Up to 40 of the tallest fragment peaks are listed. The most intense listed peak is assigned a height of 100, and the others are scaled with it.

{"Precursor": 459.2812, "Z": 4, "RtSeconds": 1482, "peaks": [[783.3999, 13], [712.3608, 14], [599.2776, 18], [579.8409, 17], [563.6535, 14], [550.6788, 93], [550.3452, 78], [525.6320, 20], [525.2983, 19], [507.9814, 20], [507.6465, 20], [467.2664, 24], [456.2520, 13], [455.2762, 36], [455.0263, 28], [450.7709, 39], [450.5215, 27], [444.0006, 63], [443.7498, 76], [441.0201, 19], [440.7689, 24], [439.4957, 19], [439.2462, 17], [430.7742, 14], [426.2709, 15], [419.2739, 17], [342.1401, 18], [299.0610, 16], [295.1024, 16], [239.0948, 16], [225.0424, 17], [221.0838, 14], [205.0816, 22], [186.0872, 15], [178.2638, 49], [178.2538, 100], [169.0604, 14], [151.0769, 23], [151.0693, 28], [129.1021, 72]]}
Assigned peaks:
  205.0816 y2
  342.1401 y3
  599.2776 y5
  712.3608 y6
  783.3999 y7
  456.2520 y8++
  507.6465 y13+++
  550.3452 y14+++
  186.0872 b2
  169.0604 b2-NH3
  455.0263 p-NH3++++
  455.2762 p-NH3++++ iso1
  507.9814 y13+++ iso1
  550.6788 y14+++ iso1
Shortlist: {"GQKVRLLKKALEKHAD": 0.99}
Modifications: none
Precursor mass error: +0.5 ppm
Share of listed intensity explained: 34%
Bonds covered: 8 of 15
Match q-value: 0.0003
Precursor neutral mass: 1833.096 Da
Residues the ladder does not order: G1-Q2, V4-K8, E12-K13, A15-D16

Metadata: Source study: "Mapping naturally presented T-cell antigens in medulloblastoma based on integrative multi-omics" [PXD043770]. The sample material stems from Homo sapiens. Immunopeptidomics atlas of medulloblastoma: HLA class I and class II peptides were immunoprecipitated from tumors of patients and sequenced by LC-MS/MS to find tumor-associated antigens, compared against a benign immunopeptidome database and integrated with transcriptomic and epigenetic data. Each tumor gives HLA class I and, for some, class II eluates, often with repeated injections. Conditions of this sample: material: brain tumor tissue; clinical group: medulloblastoma; extract: HLA class II immunoprecipitation (Tü39 and L243). Peptides analyzed as is, no protease digest. MS instrument: Orbitrap Fusion Lumos | fragmentation: HCD.